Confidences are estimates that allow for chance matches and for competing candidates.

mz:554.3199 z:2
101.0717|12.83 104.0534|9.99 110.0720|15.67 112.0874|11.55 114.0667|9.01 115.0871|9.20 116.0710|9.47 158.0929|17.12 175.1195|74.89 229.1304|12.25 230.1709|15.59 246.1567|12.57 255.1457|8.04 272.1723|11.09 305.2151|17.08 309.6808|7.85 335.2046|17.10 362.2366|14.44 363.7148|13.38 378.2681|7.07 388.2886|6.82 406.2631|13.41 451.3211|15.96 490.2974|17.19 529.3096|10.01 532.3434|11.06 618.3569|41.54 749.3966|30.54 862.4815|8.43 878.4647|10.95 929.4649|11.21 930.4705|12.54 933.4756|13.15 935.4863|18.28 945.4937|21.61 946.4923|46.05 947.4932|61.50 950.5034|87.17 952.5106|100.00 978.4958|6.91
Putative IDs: {"(+304.21)-GQQMLAR": "99%"}
Monoisotopic mass: 1106.6191 Da; Precursor error: +5.5 ppm; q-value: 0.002; Protein match: Dystonin (Dst, Q91ZU6); Residues: 6372-6378; Measured neutral mass: 1106.625 Da
What each peak is: 175.1195 is y1; 246.1567 is y2; 362.2366 is b1; 490.2974 is b2; 618.3569 is b3; 749.3966 is b4; 862.4815 is b5; 158.0929 is y1-NH3; 229.1304 is y2-NH3; 101.0717 is Q immonium; 104.0534 is M immonium; 112.0874 is R-NH3 immonium; 305.2151 is whole tag

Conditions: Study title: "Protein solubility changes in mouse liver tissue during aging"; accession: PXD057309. This sample is of Mus musculus origin. The sample: run type: fraction series; material: liver; fraction: 31. Digestion protease: trypsin. Acquisition details: instrument Orbitrap Exploris 480, fragmentation HCD.